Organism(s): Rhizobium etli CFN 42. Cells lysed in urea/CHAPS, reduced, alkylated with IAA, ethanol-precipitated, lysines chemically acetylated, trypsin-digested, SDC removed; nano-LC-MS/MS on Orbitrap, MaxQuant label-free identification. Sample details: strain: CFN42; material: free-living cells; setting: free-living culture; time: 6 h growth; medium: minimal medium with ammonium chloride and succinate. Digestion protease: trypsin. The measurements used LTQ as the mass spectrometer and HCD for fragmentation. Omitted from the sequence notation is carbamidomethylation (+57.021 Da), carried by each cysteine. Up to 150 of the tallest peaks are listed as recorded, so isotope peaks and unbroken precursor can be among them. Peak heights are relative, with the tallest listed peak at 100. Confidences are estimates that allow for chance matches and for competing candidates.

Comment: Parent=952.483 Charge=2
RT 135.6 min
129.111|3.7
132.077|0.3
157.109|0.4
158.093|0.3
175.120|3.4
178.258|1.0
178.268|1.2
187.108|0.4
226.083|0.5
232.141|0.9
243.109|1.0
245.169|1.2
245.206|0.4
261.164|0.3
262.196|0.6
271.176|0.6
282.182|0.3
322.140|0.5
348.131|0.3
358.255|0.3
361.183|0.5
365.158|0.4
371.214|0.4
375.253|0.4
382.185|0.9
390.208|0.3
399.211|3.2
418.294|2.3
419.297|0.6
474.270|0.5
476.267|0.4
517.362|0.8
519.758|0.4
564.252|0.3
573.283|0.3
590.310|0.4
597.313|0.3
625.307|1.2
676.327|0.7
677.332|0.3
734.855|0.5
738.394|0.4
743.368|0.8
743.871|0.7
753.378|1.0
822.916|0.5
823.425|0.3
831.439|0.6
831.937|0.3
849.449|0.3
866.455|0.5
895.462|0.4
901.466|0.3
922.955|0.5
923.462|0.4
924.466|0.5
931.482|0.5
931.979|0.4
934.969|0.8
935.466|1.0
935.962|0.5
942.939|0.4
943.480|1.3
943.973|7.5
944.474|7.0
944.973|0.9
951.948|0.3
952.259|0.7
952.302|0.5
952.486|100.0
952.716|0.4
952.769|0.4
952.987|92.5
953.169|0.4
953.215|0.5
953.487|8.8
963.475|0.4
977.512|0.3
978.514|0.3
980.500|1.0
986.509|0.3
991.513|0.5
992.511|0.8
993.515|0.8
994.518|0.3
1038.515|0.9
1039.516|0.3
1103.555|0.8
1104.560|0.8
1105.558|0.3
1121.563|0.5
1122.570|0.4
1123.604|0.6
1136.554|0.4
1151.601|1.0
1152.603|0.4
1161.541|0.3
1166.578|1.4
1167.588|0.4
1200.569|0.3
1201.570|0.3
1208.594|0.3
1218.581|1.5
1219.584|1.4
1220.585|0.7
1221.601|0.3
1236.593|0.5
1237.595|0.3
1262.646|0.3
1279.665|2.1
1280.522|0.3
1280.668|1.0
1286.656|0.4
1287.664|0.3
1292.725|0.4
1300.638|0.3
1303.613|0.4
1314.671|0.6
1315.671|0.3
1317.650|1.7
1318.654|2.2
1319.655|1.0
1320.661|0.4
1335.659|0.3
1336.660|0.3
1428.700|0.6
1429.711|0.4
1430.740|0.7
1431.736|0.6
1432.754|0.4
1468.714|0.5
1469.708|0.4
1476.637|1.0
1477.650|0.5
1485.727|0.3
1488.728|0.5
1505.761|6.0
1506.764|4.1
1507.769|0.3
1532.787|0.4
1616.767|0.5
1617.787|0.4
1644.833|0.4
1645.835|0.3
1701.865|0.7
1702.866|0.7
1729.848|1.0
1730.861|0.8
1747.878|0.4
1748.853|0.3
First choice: NQRPELWNIYNGMIR
Posterior probability: 99%
Formula: C84H130N26O23S; Explained intensity: 84%; Bond coverage: 13 of 14; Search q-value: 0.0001; Source protein: Sulfate adenylyltransferase subunit 2 (cysD, Q2KB48); Taxon: Rhizobium etli; Measured neutral mass: 1902.951 Da
Peaks accounted for:
157.109	y1-H2O
158.093	y1-NH3
175.120	y1
226.083	b2-NH3
243.109	b2
271.176	y2-NH3
371.214	a3
382.185	b3-NH3
399.211	b3
476.267	y4
519.758	b8++
573.283	y5-NH3
590.310	y5
597.313	a5
625.307	b5
734.855	b12-NH3++
738.394	b6
743.368	b12++
743.871	b12++ M+1
753.378	y6
822.916	y13-NH3++
823.425	y13-NH3++ M+1
831.439	y13++
831.937	y13++ M+1
866.455	y7
895.462	y14++
924.466	b7
943.480	parent-H2O++
943.973	parent-NH3++
944.474	parent-NH3++ M+1
944.973	parent-NH3++ M+2
952.486	parent++
952.987	parent++ M+1
953.487	parent++ M+2
963.475	y8-NH3
980.500	y8
1038.515	b8
1039.516	b8 M+1
1123.604	a9
1151.601	b9
1152.603	b9 M+1
1166.578	y9
1167.588	y9 M+1
1262.646	y10-NH3
1279.665	y10
1280.668	y10 M+1
1314.671	b10
1315.671	b10 M+1
1428.700	b11
1429.711	b11 M+1
1468.714	b12-NH3
1469.708	b12-NH3 M+1
1485.727	b12
1488.728	y12-NH3
1505.761	y12
1506.764	y12 M+1
1507.769	y12 M+2
1616.767	b13
1644.833	y13-NH3
1645.835	y13-NH3 M+1
1701.865	a14
1702.866	a14 M+1
1729.848	b14
1730.861	b14 M+1